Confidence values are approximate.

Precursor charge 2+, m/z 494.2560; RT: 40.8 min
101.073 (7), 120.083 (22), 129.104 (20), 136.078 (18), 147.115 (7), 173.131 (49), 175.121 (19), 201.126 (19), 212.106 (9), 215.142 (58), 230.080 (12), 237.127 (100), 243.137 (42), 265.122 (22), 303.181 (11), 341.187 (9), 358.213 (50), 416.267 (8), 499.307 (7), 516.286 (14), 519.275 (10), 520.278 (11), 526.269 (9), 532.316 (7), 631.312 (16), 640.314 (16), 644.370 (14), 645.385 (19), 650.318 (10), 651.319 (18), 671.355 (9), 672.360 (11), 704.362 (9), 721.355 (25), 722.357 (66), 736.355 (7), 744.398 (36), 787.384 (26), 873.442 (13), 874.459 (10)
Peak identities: {"y1": 175.121, "y4": 526.269, "y5": 640.314, "y6": 787.384, "b2": 201.126, "a2": 173.131, "imm F": 120.083, "imm Y": 136.078}
Top hit: SLFNTYSR, probability 98%
Modifications: none
Theoretical neutral mass: 986.4821 Da
Cleavages seen: 4 of 7
Protein: tRNA pseudouridine synthase B (truB, A0A7Z8CWX5)
Residues: 263-270
Order not shown by the fragments: S1-L2, T5-S7

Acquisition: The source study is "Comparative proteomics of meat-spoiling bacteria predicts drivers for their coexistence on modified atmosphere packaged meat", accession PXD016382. Protease: trypsin. Fragmentation: HCD; instrument: Q Exactive HF-X.